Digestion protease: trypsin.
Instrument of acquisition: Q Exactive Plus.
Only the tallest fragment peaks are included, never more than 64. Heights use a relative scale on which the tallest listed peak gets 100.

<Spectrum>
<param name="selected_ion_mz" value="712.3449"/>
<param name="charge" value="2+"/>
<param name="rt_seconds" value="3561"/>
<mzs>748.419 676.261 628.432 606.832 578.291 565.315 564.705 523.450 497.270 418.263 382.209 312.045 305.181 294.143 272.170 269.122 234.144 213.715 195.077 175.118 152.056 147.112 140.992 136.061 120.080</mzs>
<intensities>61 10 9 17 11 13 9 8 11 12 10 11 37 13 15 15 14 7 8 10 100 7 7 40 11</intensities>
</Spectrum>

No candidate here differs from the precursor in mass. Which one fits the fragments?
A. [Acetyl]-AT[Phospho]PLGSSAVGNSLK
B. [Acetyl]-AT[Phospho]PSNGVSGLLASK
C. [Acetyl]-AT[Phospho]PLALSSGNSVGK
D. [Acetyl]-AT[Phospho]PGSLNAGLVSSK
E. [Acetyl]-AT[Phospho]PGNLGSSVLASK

E.

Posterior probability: 99%
Peak labels: 147.112 = y1+ | 234.144 = y2+ | 305.181 = y3+ | 418.263 = y4+ | 748.419 = y8+ | 565.315 = y12++ | 676.261 = b6+ | 606.832 = y13-H3PO4++ | 294.143 = b3-H3PO4+ | 578.291 = b6-H3PO4+ | 269.122 = internal-PGN | 382.209 = internal-PGNL